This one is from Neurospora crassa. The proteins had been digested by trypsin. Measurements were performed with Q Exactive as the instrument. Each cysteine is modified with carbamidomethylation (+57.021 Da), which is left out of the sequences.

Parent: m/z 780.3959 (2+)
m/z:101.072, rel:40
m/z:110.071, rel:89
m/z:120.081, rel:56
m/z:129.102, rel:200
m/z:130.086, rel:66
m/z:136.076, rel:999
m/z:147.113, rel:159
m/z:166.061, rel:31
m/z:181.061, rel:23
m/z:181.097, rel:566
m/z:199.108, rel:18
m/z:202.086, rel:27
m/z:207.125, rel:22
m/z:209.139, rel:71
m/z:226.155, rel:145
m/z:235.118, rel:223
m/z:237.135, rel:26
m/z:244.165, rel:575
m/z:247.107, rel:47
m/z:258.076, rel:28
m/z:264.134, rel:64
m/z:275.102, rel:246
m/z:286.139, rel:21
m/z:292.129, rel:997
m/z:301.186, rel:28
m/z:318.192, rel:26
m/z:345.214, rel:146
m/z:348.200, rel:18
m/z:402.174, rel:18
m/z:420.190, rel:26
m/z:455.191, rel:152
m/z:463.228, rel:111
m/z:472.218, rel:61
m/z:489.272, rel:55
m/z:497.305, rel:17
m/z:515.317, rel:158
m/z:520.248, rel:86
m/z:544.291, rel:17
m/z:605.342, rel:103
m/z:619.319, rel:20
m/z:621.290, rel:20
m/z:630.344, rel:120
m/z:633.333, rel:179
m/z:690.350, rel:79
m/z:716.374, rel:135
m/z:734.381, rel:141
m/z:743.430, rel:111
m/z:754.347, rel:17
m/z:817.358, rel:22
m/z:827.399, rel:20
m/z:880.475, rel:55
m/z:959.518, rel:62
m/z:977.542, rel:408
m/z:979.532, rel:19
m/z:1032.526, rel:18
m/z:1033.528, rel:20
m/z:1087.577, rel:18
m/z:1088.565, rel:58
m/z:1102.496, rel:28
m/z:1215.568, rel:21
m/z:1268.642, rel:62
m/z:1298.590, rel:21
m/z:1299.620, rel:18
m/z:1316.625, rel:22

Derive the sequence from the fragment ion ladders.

The precursor's neutral mass is 1558.777 Da, given m/z 780.3959 and charge 2+.

y ions in order from the C-terminus, measured from water plus a proton (19.018):
y1 147.113: +128.095 = K
y2 244.165: +97.052 = P
y3 345.214: +101.049 = T
y5 515.317: +170.103 = tentatively A + V, or G + L/I, order unknown
y6 630.344: +115.027 = D
y7 743.430: +113.086 = L/I
y8 880.475: +137.045 = H
y9 977.542: +97.067 = P
How far from the last y ion to MH+? 582.24 = an unassigned stretch

b ladder (N-terminus first), start = proton (1.007):
b2 292.129: +291.122 = tentatively Q + Y, order unknown
b3 455.191: +163.062 = Y
b? 817.358: +362.167 = an unassigned stretch
b? 1102.496: +285.138 = tentatively E + R, or V + W, order unknown
b? 1215.568: +113.072 = L/I
b? 1316.625: +101.057 = T
Going from the last b ion to the whole peptide (MH+ minus water): 225.15 = tentatively K + P, order unknown

Joining the ladders at b 455.191 and y 977.542: 128.06 = Q
Joining the ladders at b 1102.496 and y 515.317: 57.02 = G

Combined: [gap 291.122]YQPHLDGLTPK. These steps give only the mass of each gap. Read L as L or I.

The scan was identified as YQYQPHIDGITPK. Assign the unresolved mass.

291.122 = YQ (calculated 291.122)
Whole peptide: calculated 1558.778 Da, measured 1558.777.

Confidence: confident, 99%
Identified fragments: immonium Q at 101.07; immonium H at 110.07; y1-H2O at 129.10; y1-NH3 at 130.09; immonium Y at 136.08; y1 at 147.11; internal TP-H2O at 181.10; internal TP at 199.11; internal PH-CO at 207.13; y2-H2O at 226.16; internal PH at 235.12; y2 at 244.17; a2 at 264.13; b2-NH3 at 275.10; internal IDG at 286.14; b2 at 292.13; y3 at 345.21; internal PHI at 348.20; internal QYQ at 420.19; b3 at 455.19; internal PHID at 463.23; y9²⁺ at 489.27; y5-H2O at 497.31; y5 at 515.32; internal PHIDG at 520.25; y10-H2O²⁺ at 544.29; y6 at 630.34; internal PHIDGI at 633.33; y12-NH3²⁺ at 690.35; y7 at 743.43; b6 at 817.36; y8 at 880.48; y9-H2O at 959.52; y9 at 977.54; y10-H2O at 1087.58; y10-NH3 at 1088.57; b9 at 1102.50; b10 at 1215.57; y11 at 1268.64; b11-NH3 at 1299.62; b11 at 1316.63